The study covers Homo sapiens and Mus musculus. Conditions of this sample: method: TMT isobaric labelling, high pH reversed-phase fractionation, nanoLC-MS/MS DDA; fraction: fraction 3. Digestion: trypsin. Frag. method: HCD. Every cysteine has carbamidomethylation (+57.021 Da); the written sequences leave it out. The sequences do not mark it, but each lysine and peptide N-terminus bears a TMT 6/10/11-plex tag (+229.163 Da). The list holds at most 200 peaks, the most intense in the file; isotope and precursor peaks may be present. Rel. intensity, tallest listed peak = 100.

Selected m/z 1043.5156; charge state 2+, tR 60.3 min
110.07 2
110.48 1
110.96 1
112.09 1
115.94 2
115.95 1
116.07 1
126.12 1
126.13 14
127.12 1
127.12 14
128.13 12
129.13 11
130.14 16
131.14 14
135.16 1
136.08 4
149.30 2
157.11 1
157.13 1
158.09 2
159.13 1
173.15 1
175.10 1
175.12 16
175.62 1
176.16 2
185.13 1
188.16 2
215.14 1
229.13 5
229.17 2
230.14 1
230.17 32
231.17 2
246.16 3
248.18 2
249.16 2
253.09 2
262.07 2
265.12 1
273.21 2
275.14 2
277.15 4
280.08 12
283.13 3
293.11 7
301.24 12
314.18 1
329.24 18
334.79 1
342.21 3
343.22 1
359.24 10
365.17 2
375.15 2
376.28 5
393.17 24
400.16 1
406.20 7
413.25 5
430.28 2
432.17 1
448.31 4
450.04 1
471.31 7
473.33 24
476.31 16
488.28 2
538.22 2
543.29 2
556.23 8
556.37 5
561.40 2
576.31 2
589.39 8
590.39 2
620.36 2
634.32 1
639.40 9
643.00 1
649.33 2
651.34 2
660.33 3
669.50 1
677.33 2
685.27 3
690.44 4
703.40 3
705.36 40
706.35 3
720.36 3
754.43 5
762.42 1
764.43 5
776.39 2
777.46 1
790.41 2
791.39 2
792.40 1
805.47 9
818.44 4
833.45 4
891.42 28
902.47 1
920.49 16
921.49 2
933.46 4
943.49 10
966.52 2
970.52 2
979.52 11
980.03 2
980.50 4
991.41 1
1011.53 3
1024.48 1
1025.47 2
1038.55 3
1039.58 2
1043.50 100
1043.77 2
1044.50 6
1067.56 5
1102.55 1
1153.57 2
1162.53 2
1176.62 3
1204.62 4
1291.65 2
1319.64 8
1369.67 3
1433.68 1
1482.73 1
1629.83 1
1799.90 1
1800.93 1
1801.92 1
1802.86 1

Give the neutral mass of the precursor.
With 1.00728 as the proton mass, (m/z − 1.00728) × 2 = 2085.017 Da.

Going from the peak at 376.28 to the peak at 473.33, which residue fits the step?
Observed difference: 97.05. Matching residue: proline (P). Residue mass: 97.05.

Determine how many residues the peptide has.
The peptide has 13 residues.

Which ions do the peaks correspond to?
230.17 (intact tag), 473.33 (y(2)), 329.24 (b(1)), 130.14 (reporter), 476.31 (b(2)), 920.49 (b(6)), 131.14 (reporter), 127.12 (reporter), 126.13 (reporter), 301.24 (a(1)), 128.13 (reporter), 129.13 (reporter), 805.47 (b(5)), 1319.64 (b(9)), 589.39 (b(3)), 556.37 (y(3)-CH4SO), 1067.56 (b(7)), 376.28 (y(1)), 690.44 (b(4)), 1204.62 (b(8)), 448.31 (a(2)), 703.40 (y(4)-CH4SO), 660.33 (b(9)(2+)), 1176.62 (a(8)), 1011.53 (prec-CH4SO(2+)), 561.40 (a(3)), 921.49 (b(6)+i), 590.39 (b(3)+i), 110.07 (immonium H), 1291.65 (a(9)), 620.36 (y(3)), 231.17 (intact tag+i), 1102.55 (y(7)-CH4SO), 126.12 (reporter), 400.16 (internal DFH)

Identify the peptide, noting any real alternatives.
1) VFITDDFHDM[Oxidation]M[Oxidation]PK (90%)

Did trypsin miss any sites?
There are none.

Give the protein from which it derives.
Endoplasmin (HSP90B1, P14625, Homo sapiens), residues 416 to 428 (shared; other genes: 1).

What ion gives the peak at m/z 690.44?
The ion at m/z 690.44 is b(4), corresponding to the first 4 residues (VFIT), charge 1+.

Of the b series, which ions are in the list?
b1, b2, b3, b4, b5, b6, b7, b8 and b9.